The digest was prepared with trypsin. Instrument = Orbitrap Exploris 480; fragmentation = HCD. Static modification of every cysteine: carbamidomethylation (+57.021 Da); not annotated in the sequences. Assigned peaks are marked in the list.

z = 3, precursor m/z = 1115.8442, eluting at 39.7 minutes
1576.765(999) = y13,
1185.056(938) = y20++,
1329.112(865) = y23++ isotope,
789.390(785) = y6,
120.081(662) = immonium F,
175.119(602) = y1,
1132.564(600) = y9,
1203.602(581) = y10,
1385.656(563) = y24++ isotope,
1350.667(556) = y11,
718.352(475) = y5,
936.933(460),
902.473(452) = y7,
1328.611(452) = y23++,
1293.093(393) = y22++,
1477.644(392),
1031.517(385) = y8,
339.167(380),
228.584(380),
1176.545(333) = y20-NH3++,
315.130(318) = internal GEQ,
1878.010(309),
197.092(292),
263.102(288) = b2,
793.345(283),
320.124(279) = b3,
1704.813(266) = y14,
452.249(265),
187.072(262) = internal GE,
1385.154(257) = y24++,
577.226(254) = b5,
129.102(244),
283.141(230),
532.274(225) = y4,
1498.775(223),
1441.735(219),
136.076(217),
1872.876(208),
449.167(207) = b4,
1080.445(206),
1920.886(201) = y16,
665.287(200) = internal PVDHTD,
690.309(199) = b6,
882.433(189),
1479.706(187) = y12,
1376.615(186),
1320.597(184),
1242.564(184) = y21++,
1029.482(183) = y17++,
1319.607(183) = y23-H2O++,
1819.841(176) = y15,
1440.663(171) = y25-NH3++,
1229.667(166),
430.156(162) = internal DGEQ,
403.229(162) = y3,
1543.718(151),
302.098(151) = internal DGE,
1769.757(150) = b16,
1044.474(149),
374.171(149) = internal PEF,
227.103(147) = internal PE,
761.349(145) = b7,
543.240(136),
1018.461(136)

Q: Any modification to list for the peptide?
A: No modifications to list.

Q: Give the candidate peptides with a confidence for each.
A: FDGEQLATDPVDHTDQPEFATELAWEIDR (very strong)

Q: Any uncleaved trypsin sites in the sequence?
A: No, none.

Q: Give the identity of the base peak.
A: m/z 1576.765 is assigned as y13, that is, the last 13 residues (PEFATELAWEIDR), charge 1+.

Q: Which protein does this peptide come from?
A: Centrosomal protein of 120 kDa (CEP120, Q8N960), residues 34 to 62.